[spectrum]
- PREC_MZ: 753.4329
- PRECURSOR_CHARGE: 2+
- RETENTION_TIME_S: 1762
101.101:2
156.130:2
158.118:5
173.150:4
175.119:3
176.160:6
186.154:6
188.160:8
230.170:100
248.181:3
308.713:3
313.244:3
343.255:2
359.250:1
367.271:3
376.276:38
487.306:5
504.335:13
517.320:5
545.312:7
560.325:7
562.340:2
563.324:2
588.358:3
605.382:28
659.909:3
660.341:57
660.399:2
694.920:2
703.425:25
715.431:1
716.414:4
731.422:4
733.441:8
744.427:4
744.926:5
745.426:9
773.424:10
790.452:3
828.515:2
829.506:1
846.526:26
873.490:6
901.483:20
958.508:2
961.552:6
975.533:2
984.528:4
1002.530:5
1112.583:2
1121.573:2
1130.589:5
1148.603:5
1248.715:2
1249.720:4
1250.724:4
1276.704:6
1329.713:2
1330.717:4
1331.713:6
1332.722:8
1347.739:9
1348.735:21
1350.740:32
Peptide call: [TMT6plex]-SK[Succinyl]DLQTQK[TMT6plex] (confidence 90%)
Calculated monoisotopic mass: 1504.8503 Da
Explained intensity: 65%
Cleavages seen: 6 of 7
From protein: Laminin subunit alpha-2 (Lama2, Q60675)
Protein positions: 1726-1733
Species: Mus musculus
Observed mass: 1504.851 Da
Ions assigned: cleaved tag at 230.170 | y1-NH3 at 359.250 | y1 at 376.276 | y2-NH3 at 487.306 | y2 at 504.335 | a2 at 517.320 | b2 at 545.312 | y3-NH3 at 588.358 | y3 at 605.382 | b3 at 660.341 | y4-H2O at 715.431 | y4-NH3 at 716.414 | y4 at 733.441 | parent-H2O^2 at 744.427 | parent-NH3^2 at 744.926 | a4 at 745.426 | b4 at 773.424 | y5-H2O at 828.515 | y5-NH3 at 829.506 | y5 at 846.526 | a5 at 873.490 | b5 at 901.483 | y6 at 961.552 | b6-H2O at 984.528 | b6 at 1002.530 | b7-H2O at 1112.583 | b7 at 1130.589

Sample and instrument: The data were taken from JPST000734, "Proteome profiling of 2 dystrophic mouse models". Origin (species): Mus musculus. Sample details: strain: C57BL/6 background; material: tibialis anterior muscle; health: mixed: healthy and Duchenne muscular dystrophy models; time: 16 weeks of age; multiplexed genotypes: wild type, mdx, mdx52 (3 mice each); fraction: IEF fraction 39. Peptides were produced with trypsin as the protease. MS instrument: Q Exactive | fragmentation: HCD.